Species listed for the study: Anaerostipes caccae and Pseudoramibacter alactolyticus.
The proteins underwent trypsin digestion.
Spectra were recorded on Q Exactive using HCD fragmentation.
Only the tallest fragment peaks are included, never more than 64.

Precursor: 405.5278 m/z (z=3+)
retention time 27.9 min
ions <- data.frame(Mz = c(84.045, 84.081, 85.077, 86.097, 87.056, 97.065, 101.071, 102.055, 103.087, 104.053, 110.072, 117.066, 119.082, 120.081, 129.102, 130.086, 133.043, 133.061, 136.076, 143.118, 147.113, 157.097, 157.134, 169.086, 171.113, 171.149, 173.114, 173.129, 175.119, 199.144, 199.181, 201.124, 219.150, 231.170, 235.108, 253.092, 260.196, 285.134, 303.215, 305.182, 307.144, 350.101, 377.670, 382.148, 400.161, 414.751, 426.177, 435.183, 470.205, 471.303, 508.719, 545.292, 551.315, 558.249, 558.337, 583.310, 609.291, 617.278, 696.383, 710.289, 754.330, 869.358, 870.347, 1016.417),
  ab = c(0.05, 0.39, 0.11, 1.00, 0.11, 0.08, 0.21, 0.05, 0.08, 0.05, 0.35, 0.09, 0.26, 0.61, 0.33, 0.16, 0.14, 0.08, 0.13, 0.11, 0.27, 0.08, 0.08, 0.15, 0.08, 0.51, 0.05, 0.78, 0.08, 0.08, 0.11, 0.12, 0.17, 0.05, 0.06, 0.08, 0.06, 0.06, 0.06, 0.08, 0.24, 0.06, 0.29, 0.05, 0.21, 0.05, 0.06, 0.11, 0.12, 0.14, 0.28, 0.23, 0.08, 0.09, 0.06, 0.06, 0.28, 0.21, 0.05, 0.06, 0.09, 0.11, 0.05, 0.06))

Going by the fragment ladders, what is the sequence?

The 3+ precursor ion, m/z 405.5278, has neutral mass 1213.562 Da.

The y ladder begins at 19.018 (water plus a proton) and is read from the C-terminus:
y1 147.113: +128.095 = K
y2 307.144: +160.031 = C(+57.02)
y3 470.205: +163.061 = Y
y4 617.278: +147.073 = F
y5 754.330: +137.052 = H
y6 869.358: +115.028 = D
y7 1016.417: +147.059 = F
Final y -> MH+: 198.15 = maybe V + V

The steps fix <gap 198.15>FDHFYC(cam)K, where a mass stands for residues that they leave open.

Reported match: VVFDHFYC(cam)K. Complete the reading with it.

198.15 = VV (calculated 198.137)
Peptide mass: 1213.559 Da (calculated).

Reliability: near certain, 99%
Interpreted peaks: {"84.081": "K-NH3 immonium", "110.072": "H immonium", "120.081": "F immonium", "129.102": "y(1)-H2O", "130.086": "y(1)-NH3", "133.043": "C(cam) immonium", "136.076": "Y immonium", "147.113": "y(1)", "171.149": "a(2)", "199.144": "b(2)", "307.144": "y(2)", "377.670": "y(5)²⁺", "400.161": "internal-FDH", "426.177": "y(6)-H2O²⁺", "435.183": "y(6)²⁺", "470.205": "y(3)", "508.719": "y(7)²⁺", "558.249": "y(8)²⁺", "617.278": "y(4)", "754.330": "y(5)", "869.358": "y(6)", "1016.417": "y(7)"}